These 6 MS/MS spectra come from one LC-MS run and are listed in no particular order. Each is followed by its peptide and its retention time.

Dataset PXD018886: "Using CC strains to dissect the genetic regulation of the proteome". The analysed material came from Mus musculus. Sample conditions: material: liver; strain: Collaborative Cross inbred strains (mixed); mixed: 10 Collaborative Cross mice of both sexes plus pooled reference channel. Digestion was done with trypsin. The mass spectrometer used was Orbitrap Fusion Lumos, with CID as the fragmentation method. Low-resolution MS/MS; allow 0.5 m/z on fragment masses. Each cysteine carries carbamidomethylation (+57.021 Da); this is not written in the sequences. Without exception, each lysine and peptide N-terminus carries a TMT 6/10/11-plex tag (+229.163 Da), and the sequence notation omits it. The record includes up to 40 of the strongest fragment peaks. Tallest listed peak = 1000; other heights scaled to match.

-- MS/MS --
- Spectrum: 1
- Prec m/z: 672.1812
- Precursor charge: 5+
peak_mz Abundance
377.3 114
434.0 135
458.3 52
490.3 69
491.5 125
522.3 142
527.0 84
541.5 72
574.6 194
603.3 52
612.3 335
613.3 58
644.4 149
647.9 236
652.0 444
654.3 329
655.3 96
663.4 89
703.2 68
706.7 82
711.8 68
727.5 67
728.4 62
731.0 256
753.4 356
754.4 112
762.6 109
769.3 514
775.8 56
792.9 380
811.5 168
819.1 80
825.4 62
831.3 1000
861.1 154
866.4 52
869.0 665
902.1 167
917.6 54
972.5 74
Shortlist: {"DIPVVIDADGLWLVAQQPALIHSYHK": "high, 99%"}
Peak annotations: 647.9 y9²⁺; 811.5 y12²⁺; 861.1 y13²⁺; 574.6 y13³⁺; 917.6 y14²⁺; 612.3 y14³⁺; 731.0 y17³⁺; 769.3 y18³⁺; 792.9 y19³⁺; 831.3 y20³⁺; 902.1 y22³⁺; 458.3 b2; 654.3 b4; 753.4 b5; 377.3 b5²⁺; 866.4 b6; 434.0 b6²⁺; 491.5 b7²⁺; 527.0 b8²⁺; 762.6 b12²⁺; 819.1 b13²⁺; 655.3 b4 13C; 754.4 b5 13C
Eluted at 139.7 min

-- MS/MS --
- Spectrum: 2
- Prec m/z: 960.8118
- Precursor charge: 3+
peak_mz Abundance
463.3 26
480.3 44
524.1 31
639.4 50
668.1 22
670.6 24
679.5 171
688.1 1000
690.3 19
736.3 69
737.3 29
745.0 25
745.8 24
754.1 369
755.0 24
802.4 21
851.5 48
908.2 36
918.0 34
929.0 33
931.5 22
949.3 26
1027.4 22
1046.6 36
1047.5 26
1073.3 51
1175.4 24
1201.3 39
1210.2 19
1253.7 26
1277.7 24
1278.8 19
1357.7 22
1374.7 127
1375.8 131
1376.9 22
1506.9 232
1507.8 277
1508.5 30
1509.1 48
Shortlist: {"IHPLQIDQCGDPPNNTDGSESK": "high, 99%"}
Peak annotations: 463.3 y2; 679.5 y4; 851.5 y6; 1277.7 y10; 639.4 y10²⁺; 1374.7 y11; 688.1 y11²⁺; 918.0 y15²⁺; 480.3 b2; 931.5 b6; 1046.6 b7; 524.1 b7²⁺; 668.1 b9²⁺; 1506.9 b11; 754.1 b11²⁺; 802.4 b12²⁺; 908.2 b14²⁺; 1073.3 b17²⁺; 1357.7 y11-NH3; 1047.5 b7 13C; 1278.8 y10 13C; 1375.8 y11 13C
Eluted at 31.0 min

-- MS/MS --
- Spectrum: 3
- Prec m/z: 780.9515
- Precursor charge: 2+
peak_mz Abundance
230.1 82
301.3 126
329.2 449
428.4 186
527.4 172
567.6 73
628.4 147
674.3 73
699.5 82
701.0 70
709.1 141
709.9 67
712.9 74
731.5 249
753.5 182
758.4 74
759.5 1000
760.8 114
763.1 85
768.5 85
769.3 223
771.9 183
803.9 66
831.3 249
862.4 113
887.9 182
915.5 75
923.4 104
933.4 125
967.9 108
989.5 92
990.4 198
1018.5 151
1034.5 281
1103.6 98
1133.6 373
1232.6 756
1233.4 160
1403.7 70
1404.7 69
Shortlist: {"VVVTASFGIEPGR": "high, 99%"}
Peak annotations: 862.4 y8; 933.4 y9; 1034.5 y10; 1133.6 y11; 567.6 y11²⁺; 1232.6 y12; 428.4 b2; 527.4 b3; 699.5 b5; 990.4 b8; 1103.6 b9; 768.5 b6-H2O; 301.3 a1; 329.2 b1 or y3; 628.4 b4 or y6; 771.9 precursor-H2O²⁺; 1233.4 y12 13C
Eluted at 69.8 min

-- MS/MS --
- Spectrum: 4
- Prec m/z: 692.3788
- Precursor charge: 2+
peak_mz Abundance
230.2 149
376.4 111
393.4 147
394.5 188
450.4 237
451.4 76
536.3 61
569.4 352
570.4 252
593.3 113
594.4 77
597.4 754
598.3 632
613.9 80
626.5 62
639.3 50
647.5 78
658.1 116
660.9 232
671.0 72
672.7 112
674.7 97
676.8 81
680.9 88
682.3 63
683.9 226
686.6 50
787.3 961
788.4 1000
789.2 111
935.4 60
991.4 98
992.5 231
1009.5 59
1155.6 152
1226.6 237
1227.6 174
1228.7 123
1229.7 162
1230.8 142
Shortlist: {"YGFPPGCK": "high, 98%"}
Peak annotations: 376.4 y1; 536.3 y2; 593.3 y3; 787.3 y5; 394.5 y5²⁺; 991.4 y7; 393.4 b1; 450.4 b2; 597.4 b3; 569.4 a3; 451.4 b2 13C
Eluted at 26.6 min

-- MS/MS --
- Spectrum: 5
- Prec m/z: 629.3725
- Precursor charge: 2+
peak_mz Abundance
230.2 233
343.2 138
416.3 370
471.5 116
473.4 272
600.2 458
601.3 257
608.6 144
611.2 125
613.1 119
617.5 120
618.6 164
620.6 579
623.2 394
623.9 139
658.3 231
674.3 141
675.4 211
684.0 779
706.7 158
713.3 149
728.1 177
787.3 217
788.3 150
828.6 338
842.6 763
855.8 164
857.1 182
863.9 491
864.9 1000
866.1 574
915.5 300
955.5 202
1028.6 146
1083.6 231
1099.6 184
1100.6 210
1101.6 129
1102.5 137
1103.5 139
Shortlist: {"LQELELQR": "high, 99%"}
Peak annotations: 416.3 y3; 658.3 y5; 787.3 y6; 915.5 y7; 343.2 b1; 600.2 b3; 713.3 b4; 842.6 b5; 955.5 b6; 1083.6 b7; 620.6 precursor-H2O²⁺
Eluted at 35.4 min

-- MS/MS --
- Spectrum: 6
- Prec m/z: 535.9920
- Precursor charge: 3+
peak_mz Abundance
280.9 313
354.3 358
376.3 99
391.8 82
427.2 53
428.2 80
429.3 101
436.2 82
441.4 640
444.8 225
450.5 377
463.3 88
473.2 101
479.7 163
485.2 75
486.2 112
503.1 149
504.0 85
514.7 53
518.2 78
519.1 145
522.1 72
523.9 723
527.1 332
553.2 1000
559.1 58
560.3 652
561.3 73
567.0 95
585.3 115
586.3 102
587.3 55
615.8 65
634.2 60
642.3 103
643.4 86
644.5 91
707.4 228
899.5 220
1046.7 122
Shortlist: {"DIQLTVFPSK": "high, 99%"}
Peak annotations: 376.3 y1; 463.3 y2; 560.3 y3; 280.9 y3²⁺; 707.4 y4; 354.3 y4²⁺; 899.5 b6; 450.5 b6²⁺; 1046.7 b7; 523.9 b7²⁺; 615.8 b9²⁺; 391.8 b5-H2O²⁺; 441.4 b6-H2O²⁺; 514.7 b7-H2O²⁺; 561.3 y3 13C
Eluted at 86.8 min